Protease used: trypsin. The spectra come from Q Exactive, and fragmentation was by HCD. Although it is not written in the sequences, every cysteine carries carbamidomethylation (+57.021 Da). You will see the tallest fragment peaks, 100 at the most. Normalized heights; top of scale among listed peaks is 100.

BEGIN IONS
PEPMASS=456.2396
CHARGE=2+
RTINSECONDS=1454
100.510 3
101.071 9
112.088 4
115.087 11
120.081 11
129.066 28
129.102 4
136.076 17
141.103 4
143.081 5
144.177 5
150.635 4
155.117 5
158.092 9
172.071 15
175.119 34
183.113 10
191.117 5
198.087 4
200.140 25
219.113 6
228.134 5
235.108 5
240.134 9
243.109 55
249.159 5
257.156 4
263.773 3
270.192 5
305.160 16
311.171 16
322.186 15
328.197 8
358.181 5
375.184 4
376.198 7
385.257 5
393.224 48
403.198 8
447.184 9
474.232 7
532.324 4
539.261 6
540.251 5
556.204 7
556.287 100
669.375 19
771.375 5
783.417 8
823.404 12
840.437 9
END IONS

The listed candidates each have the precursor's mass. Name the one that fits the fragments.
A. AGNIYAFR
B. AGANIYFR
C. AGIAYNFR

Which one? A, AGNIYAFR.

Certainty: firm
Ions assigned:
101.071  a2
112.088  imm R-NH3
120.081  imm F
129.066  b2
136.076  imm Y
158.092  y1-NH3
172.071  int(GN)
175.119  y1
191.117  int(AF-CO)
200.140  int(NI-CO)
219.113  int(AF)
228.134  int(NI)
235.108  int(YA)
243.109  b3
305.160  y2-NH3
322.186  y2
376.198  y3-NH3
393.224  y3
539.261  y4-NH3
556.287  y4
669.375  y5
783.417  y6
823.404  y7-NH3
840.437  y7